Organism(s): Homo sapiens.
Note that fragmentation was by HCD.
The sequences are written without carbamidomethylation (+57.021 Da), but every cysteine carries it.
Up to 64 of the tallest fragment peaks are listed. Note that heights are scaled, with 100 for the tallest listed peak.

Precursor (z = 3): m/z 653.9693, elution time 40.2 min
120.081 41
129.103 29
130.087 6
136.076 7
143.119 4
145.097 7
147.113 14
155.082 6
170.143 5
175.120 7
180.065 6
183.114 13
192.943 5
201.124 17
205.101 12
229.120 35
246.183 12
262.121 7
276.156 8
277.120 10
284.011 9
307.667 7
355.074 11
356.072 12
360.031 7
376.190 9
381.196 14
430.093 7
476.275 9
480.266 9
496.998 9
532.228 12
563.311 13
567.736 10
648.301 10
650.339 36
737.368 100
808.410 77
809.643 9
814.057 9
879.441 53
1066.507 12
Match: LDFEQEM[Oxidation]ATAASSSSLEK
Confidence: confident, 99%
Also possible: nothing close
Formula: C81H130N20O34S | Calculated monoisotopic mass: 1958.8779 Da | Precursor mass error: +4.2 ppm | Share of listed intensity explained: 67% | Neutral mass: 1958.886 Da | Order not shown by the fragments: L1-D2, E4-T9, S15-L16
Assignments: 120.081 [F immonium], 129.103 [y1-18], 130.087 [y1-17], 147.113 [y1], 201.124 [a2], 229.120 [b2], 276.156 [y2], 277.120 [int. FE], 376.190 [b3], 476.275 [y4], 563.311 [y5], 648.301 [prec-17^3+], 650.339 [y6], 737.368 [y7], 808.410 [y8], 879.441 [y9]